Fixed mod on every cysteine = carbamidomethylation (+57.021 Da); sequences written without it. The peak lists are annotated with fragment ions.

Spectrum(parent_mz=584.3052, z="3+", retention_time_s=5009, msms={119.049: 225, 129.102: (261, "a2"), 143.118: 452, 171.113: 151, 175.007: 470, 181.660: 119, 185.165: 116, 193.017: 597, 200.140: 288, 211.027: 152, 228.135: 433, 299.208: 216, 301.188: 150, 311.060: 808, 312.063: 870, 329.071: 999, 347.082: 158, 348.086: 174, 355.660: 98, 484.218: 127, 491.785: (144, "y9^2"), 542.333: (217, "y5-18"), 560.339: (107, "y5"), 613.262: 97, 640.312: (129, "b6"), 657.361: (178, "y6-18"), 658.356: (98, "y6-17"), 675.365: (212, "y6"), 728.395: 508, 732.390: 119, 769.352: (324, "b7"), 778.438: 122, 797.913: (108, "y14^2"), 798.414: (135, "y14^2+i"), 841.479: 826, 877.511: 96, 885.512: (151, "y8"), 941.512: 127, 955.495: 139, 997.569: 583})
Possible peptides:
  GVPRDDEPPLDLSNVK, probability 0.90
Chemical formula: C75H123N21O27
Monoisotopic mass: 1749.8897 Da
Error: +2.3 ppm
Backbone bonds with an ion: 6 of 15
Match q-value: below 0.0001
Protein: Long-chain-fatty-acid--AMP ligase FadD32 (fadD32, O53580)
Protein positions: 300-315
Further peaks fit a co-eluting peptide: AVGVLADLQGPK, 2+, precursor 584.34. Ions: 171.11 [b2] | 228.14 [b3] | 301.19 [y3] | 728.40 [y7] | 841.48 [y8] | 997.57 [y10]

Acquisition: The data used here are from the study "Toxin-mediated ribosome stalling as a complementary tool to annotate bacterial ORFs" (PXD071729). The sample derives from Mycobacterium tuberculosis H37Rv. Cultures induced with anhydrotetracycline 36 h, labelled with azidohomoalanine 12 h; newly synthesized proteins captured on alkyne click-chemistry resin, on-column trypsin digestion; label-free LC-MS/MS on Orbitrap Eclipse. The proteins underwent trypsin digestion. Analysis was carried out on Orbitrap Eclipse.